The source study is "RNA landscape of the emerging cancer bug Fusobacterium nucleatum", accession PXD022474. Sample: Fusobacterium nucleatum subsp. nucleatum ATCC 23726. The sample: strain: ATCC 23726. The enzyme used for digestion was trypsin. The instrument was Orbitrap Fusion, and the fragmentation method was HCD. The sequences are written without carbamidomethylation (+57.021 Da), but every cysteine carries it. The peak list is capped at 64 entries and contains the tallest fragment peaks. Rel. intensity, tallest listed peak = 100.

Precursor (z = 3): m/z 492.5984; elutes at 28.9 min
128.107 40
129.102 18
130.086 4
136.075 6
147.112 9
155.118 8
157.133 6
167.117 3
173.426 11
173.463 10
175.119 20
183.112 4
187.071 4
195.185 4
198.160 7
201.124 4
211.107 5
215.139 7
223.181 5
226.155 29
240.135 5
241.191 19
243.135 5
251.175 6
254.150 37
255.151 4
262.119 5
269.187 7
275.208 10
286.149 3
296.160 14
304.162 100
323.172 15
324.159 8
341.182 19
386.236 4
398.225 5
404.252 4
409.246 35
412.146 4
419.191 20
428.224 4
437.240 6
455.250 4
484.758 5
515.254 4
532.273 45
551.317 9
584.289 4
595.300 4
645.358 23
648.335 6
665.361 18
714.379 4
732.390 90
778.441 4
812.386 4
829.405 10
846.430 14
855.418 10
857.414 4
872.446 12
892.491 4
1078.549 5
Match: [+42.0106]-LLEGENINFEKK (prob. 90%)
Modified residues: acetylation on the N-terminus; Calculated mass: 1474.7668 Da; Precursor error: +4.5 ppm; Intensity explained: 23%; Cleavages seen: 10 of 11; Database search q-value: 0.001; Protein's organism: Fusobacterium nucleatum; Neutral mass: 1474.773 Da
Marked peaks:
128.107 40 a1
129.102 18 y1-H2O
130.086 4 y1-NH3
136.075 6 n/a
147.112 9 y1
155.118 8 n/a
157.133 6 n/a
167.117 3 n/a
173.426 11 n/a
173.463 10 n/a
175.119 20 n/a
183.112 4 n/a
187.071 4 n/a
195.185 4 n/a
198.160 7 n/a
201.124 4 n/a
211.107 5 n/a
215.139 7 n/a
223.181 5 n/a
226.155 29 n/a
240.135 5 n/a
241.191 19 a2
243.135 5 n/a
251.175 6 b2-H2O
254.150 37 n/a
255.151 4 n/a
262.119 5 n/a
269.187 7 b2
275.208 10 y2
286.149 3 n/a
296.160 14 n/a
304.162 100 n/a
323.172 15 n/a
324.159 8 n/a
341.182 19 n/a
386.236 4 y3-H2O
398.225 5 b3
404.252 4 y3
409.246 35 n/a
412.146 4 n/a
419.191 20 n/a
428.224 4 n/a
437.240 6 b4-H2O
455.250 4 b4
484.758 5 n/a
515.254 4 n/a
532.273 45 n/a
551.317 9 y4
584.289 4 b5
595.300 4 y10-H2O^2
645.358 23 n/a
648.335 6 y5-NH3
665.361 18 y5
714.379 4 n/a
732.390 90 n/a
778.441 4 y6
812.386 4 n/a
829.405 10 n/a
846.430 14 n/a
855.418 10 n/a
857.414 4 n/a
872.446 12 n/a
892.491 4 y7
1078.549 5 y9